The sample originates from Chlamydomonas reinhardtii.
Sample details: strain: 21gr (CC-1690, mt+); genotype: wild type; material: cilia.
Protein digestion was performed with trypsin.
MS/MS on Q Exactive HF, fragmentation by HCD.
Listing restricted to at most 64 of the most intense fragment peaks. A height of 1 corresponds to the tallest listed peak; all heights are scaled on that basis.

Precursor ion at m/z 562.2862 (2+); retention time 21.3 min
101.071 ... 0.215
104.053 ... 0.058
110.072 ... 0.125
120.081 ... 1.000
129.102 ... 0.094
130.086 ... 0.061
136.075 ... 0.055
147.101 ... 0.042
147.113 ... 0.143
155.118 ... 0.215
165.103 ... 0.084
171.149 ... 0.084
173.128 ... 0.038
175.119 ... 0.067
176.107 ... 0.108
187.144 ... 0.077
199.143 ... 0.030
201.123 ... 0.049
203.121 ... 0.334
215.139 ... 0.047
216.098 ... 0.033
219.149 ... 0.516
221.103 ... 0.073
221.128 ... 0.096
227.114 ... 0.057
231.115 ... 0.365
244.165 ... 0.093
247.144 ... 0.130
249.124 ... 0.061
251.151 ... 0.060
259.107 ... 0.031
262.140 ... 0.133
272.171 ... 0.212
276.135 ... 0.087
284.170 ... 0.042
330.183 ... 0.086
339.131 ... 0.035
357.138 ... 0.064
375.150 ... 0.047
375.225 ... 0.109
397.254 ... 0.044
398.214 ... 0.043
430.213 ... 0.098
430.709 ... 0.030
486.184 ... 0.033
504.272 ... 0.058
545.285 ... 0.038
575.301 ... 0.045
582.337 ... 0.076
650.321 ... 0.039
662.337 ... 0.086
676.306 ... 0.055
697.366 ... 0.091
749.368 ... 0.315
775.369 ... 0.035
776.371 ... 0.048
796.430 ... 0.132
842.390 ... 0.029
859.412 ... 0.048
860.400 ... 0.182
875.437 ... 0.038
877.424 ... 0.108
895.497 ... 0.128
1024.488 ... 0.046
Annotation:
- Q immonium, 101.071
- F immonium, 120.081
- y1-18, 129.102
- y1-17, 130.086
- y1, 147.113
- internal-QS, 216.098
- a2, 219.149
- b2, 247.144
- y2, 262.140
- internal-FQ, 276.135
- internal-SSAE, 375.150
- y3, 375.225
- y8-18(2+), 430.213
- y8-17(2+), 430.709
- y4, 504.272
- y5, 575.301
- y6, 662.337
- y7, 749.368
- y8-18, 859.412
- y8-17, 860.400
- y8, 877.424
- y9, 1024.488
Possible peptides:
#1 VFQSSAELDK [0.99]
Formula: C49H78N12O18 | Precursor mass error: +1.9 ppm | Share of listed intensity explained: 50% | Bond coverage: 9 of 9 | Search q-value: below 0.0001 | Protein's organism: Chlamydomonas reinhardtii | Measured neutral mass: 1122.558 Da